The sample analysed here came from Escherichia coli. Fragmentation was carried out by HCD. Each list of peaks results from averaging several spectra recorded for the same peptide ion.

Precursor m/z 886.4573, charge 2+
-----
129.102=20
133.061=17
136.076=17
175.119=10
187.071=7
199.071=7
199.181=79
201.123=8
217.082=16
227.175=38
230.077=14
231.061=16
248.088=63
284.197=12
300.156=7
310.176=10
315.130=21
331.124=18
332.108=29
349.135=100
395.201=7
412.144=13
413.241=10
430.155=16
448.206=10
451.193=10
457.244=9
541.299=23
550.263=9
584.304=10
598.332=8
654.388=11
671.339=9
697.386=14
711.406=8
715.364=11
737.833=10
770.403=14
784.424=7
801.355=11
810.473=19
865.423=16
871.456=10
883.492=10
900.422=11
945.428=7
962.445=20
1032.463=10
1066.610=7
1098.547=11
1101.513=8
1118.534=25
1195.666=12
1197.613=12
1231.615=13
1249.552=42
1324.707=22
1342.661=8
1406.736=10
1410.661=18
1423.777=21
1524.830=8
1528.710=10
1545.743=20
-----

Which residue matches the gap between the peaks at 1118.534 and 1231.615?
The separation is 113.081, consistent with leucine or isoleucine (L/I) at residue mass 113.084.

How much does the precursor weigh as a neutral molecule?
Neutral mass = 2 × (m/z − 1.00728) = 1770.900 Da.

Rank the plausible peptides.
IIGEQLGVKQEEVTN[Deamidated]N (strong) / IIGEQLGVKQEEVTNN[Deamidated] (very weak)

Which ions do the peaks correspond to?
133.061 y1, 248.088 y2, 349.135 y3, 448.206 y4, 962.445 y8, 1118.534 y10, 1231.615 y11, 1545.743 y14, 227.175 b2, 284.197 b3, 413.241 b4, 541.299 b5, 654.388 b6, 711.406 b7, 810.473 b8, 1195.666 b11, 598.332 b11++, 1324.707 b12, 1423.777 b13, 1524.830 b14, 230.077 y2-H2O, 231.061 y2-NH3, 331.124 y3-H2O, 332.108 y3-NH3, 1101.513 y10-NH3, 1342.661 y12-NH3, 671.339 y12-H2O++, 1528.710 y14-NH3, 199.181 a2, 187.071 int GE, 199.071 int TN[Deamidated]-H2O, 201.123 int VT, 217.082 int TN[Deamidated], 300.156 int IGE, 315.130 int GEQ

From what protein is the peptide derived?
Acyl carrier protein (acpP, P0A6A8), residues 11 to 26.